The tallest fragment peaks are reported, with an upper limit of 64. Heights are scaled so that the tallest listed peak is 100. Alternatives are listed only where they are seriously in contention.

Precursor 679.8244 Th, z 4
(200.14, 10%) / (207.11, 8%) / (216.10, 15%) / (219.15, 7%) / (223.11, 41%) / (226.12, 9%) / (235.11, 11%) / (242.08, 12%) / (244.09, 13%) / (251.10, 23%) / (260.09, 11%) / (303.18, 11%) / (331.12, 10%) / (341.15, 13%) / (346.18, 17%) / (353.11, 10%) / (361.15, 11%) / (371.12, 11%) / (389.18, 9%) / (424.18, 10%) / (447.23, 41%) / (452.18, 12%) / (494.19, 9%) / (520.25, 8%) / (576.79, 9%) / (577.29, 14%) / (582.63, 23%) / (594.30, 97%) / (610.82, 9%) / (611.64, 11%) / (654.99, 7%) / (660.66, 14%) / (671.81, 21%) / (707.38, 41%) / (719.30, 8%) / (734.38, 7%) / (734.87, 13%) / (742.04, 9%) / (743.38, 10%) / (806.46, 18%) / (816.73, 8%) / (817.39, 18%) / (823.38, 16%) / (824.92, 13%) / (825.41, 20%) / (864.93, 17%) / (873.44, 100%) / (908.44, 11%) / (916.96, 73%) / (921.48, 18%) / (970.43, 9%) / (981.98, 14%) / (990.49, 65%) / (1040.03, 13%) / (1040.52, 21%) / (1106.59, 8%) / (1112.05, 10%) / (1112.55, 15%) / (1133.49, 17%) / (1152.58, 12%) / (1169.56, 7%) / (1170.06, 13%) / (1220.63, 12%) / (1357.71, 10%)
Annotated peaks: {"FS-CO internal": 207.11, "SQ internal": 216.10, "a2": 223.11, "FS internal": 235.11, "DGS-H2O internal": 242.08, "QD internal": 244.09, "b2": 251.10, "DGS internal": 260.09, "SQD internal": 331.12, "y3": 346.18, "b3-H2O": 361.15, "PYQ internal": 389.18, "y4": 447.23, "b4": 494.19, "y15+++": 582.63, "y5": 594.30, "y11++": 610.82, "y16+++": 611.64, "y17+++": 660.66, "y6": 707.38, "b7-H2O": 719.30, "y13-H2O++": 734.38, "y13-NH3++": 734.87, "y13++": 743.38, "y7": 806.46, "y14++": 824.92, "y15-NH3++": 864.93, "y15++": 873.44, "y16-NH3++": 908.44, "y16++": 916.96, "y8": 921.48, "y17-NH3++": 981.98, "y17++": 990.49, "y18++": 1040.03, "y18++ isotope": 1040.52, "y10": 1106.59, "y20++": 1112.05, "y20++ isotope": 1112.55, "y21++": 1169.56, "y21++ isotope": 1170.06, "y11": 1220.63, "y12": 1357.71}
Proposed peptide: YSQDGSVFSPYQHNGKDVIFTGNR (confidence 0.99)
Elemental formula: C120H174N34O39
Bond coverage: 18 of 23
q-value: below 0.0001
From protein: Uncharacterized protein (NEMVEDRAFT_v1g247592, A7SV43)
Position in protein: 1057-1080

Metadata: Taxonomy: Nematostella vectensis. The protease used was trypsin. Mass spectrometer: Q Exactive. Fragmentation method: HCD.